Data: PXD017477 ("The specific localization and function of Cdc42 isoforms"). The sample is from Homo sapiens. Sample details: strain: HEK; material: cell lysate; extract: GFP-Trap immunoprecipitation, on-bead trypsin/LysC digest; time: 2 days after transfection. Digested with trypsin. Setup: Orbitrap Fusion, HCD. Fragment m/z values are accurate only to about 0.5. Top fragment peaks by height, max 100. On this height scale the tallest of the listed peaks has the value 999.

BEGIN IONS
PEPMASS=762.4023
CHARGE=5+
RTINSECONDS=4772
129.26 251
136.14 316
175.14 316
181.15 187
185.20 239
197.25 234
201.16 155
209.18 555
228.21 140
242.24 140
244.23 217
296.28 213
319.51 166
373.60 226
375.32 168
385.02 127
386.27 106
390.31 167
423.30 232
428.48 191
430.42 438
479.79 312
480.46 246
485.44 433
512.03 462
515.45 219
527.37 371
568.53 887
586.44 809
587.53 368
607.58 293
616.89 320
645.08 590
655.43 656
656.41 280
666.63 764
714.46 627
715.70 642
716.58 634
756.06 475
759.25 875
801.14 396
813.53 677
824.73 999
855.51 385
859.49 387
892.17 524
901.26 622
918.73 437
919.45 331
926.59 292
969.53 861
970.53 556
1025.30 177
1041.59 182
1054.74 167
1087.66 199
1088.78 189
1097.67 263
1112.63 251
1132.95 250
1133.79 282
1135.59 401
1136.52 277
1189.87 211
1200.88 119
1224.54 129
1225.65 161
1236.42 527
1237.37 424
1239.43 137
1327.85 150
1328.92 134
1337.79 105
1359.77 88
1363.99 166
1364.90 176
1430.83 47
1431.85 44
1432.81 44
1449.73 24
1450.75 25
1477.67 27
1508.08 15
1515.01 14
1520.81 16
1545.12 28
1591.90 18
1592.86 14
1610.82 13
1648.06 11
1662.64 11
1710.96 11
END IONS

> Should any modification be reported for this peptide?
None.

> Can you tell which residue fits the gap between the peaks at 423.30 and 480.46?
Between the peaks lies a gap of 57.16, matching glycine (G), for which the residue mass is 57.02.

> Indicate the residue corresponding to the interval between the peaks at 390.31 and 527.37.
The two peaks differ by 137.06; this matches histidine (H), residue mass 137.06.

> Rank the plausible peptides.
HAVDGRQEEIPVVIAASEDRLGGAIAAINSIQHNTR
Chance of being right: 99%

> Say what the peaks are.
ion	m/z
b_24³⁺	824.73
b_10²⁺	568.53
y_8	969.53
b_12²⁺	666.63
y_5	655.43
y_8 13C	970.53
b_2	209.18
b_24²⁺	1236.42
y_26³⁺	892.17
y_22³⁺	756.06
b_9²⁺	512.03
y_8²⁺	485.44
b_10	1135.59
b_23³⁺	801.14
y_25³⁺	859.49
y_7	855.51
y_4	527.37
b_11²⁺	616.89
y_1	175.14
y_5 13C	656.41
b_10 13C	1136.52
y_21²⁺	1097.67
y_22²⁺	1132.95
b_5	480.46
b_4	423.30
y_23²⁺	1189.87
y_7²⁺	428.48
a_2	181.15
y_3	390.31
b_27²⁺	1363.99
y_24²⁺	1239.43
y_11 or y_35³⁺	1224.54
y_6²⁺	385.02
b_23²⁺ or y_34³⁺	1200.88
y_12	1337.79
b_13	1430.83
b_13 13C	1431.85
b_29²⁺	1477.67

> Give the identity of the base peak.
For m/z 824.73, the assignment is b_24³⁺: the first 24 residues (HAVDGRQEEIPVVIAASEDRLGGA), charge 3+.

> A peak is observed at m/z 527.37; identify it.
Ion y_4 is the peak at m/z 527.37: the last 4 residues (HNTR), charge 1+.

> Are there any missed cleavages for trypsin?
Missed after R6 and R20; count 2.